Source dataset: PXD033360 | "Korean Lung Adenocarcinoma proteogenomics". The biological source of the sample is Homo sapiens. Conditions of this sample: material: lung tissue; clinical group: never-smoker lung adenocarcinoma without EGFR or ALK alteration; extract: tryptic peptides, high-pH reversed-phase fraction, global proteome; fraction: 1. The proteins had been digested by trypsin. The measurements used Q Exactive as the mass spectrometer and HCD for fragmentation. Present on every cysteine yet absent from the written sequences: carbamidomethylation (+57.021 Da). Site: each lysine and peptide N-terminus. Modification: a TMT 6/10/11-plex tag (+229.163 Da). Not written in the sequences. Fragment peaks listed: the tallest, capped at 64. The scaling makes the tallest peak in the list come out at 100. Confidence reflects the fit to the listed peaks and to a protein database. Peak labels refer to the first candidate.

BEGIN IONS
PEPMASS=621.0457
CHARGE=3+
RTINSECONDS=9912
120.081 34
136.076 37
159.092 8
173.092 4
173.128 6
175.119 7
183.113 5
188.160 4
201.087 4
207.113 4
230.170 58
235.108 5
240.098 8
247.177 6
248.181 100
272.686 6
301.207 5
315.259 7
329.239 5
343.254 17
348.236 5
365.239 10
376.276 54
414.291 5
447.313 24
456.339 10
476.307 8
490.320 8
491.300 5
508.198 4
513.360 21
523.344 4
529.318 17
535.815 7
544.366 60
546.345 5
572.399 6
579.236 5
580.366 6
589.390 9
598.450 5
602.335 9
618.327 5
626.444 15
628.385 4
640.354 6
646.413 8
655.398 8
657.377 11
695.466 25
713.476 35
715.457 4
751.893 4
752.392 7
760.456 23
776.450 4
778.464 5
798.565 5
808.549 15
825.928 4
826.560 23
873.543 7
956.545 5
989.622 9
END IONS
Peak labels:
376.276	y1 +K
447.313	y2 +A
544.366	y3 +P
272.686	y3 2+
343.254	b1 +L
456.339	b2 +L
513.360	b3 +G
626.444	b4 +I
713.476	b5 +S
826.560	b6 +L
989.622	b7 +Y
655.398	y4-NH3
695.466	b5-H2O
808.549	b6-H2O
315.259	a1
598.450	a4
798.565	a6
173.092	internal-AE-CO
201.087	internal-AE
207.113	internal-YA-CO
235.108	internal-YA
136.076	imm Y
230.170	cleaved tag
First choice: LLGISLYAEQPAK
Match probability: 99%
Modifications: only the fixed ones | Theoretical neutral mass: 1860.1126 Da | Precursor mass error: +1.4 ppm | Matched intensity: 53% | Bond coverage: 10 of 12 | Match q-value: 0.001 | Protein: Mitochondrial intermediate peptidase (MIPEP, Q99797) | Location: 397-409 | Organism: Homo sapiens | Measured neutral mass: 1860.115 Da